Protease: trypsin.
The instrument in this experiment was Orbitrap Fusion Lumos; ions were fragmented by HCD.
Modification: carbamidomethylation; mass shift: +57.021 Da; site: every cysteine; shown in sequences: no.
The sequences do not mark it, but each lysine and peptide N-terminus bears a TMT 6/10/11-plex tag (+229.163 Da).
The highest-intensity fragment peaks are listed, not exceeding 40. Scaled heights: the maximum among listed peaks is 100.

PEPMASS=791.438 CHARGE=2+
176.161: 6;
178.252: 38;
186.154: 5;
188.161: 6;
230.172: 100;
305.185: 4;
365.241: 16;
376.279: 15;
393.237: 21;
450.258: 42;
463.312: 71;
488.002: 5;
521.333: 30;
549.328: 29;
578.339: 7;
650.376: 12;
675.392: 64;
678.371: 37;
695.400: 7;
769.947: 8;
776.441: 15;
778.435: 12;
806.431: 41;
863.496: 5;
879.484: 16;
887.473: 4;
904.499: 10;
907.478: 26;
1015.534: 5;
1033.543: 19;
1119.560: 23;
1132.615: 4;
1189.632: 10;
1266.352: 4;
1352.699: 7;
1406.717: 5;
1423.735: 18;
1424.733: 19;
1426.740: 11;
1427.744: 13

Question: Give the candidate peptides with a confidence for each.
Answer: YGVEQTPDSK
Confidence: almost certain

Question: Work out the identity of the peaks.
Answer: tag ion = 230.172 | a1 = 365.241 | y1 = 376.279 | b1 = 393.237 | b2 = 450.258 | y2 = 463.312 | a3 = 521.333 | b3 = 549.328 | y3 = 578.339 | a4 = 650.376 | y4 = 675.392 | b4 = 678.371 | y5 = 776.441 | a5 = 778.435 | b5 = 806.431 | a6 = 879.484 | y6-NH3 = 887.473 | y6 = 904.499 | b6 = 907.478 | y7-H2O = 1015.534 | y7 = 1033.543 | b8 = 1119.560 | y8 = 1132.615 | y9 = 1189.632

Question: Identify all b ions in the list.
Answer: b1, b2, b3, b4, b5, b6 and b8.

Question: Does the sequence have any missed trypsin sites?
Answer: No site was missed.